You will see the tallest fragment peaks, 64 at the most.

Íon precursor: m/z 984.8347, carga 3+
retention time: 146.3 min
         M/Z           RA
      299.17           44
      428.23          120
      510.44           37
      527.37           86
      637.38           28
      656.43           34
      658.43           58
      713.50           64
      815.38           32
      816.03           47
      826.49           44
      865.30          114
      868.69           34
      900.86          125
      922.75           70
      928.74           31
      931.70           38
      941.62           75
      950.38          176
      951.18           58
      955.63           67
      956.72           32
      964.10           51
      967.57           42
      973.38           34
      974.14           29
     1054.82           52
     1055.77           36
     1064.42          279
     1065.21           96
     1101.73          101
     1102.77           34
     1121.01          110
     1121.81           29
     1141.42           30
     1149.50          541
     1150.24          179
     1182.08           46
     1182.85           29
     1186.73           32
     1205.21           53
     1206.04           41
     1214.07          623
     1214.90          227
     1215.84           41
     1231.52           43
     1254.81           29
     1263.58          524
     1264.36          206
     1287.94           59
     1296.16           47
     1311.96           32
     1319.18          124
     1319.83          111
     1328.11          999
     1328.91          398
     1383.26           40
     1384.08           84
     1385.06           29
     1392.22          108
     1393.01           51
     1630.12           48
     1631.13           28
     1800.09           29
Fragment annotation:
865.30	y15 2+
1800.09	y16 +A
900.86	y16 2+
950.38	y17 2+ +V
1064.42	y19 2+ +EV
1149.50	y21 2+ +GL
1214.07	y22 2+ +E
1263.58	y23 2+ +V
1328.11	y24 2+ +E
299.17	b2 +(+57.02)-IQ
428.23	b3 +E
527.37	b4 +V
656.43	b5 +E
713.50	b6 +G
826.49	b7 +L
955.63	b8 +E
1121.01	y20 2+ or b20-H2O 2+
ID: (+57.02)-IQEVEGLEVVAVNDLTDDDM(+15.99)LAHLLK, 0.70

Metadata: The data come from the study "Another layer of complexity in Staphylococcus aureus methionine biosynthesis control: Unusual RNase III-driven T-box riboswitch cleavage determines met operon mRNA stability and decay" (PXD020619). The sample was sourced from Staphylococcus aureus subsp. aureus str. Newman. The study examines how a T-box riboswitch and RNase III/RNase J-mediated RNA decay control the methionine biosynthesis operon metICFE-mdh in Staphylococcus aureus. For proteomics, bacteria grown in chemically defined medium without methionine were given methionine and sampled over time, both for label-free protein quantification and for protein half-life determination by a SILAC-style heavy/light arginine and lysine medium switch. Sample details: strain: Newman; material: cells; medium: chemically defined medium without methionine; treatment: methionine addition after methionine deprivation; dose: 10 mM methionine; time: 60 min after methionine addition; method: Orbitrap Elite, label-free. Protein cleavage by trypsin. Fragmentation = CID. Fragment tolerance: 0.5 m/z.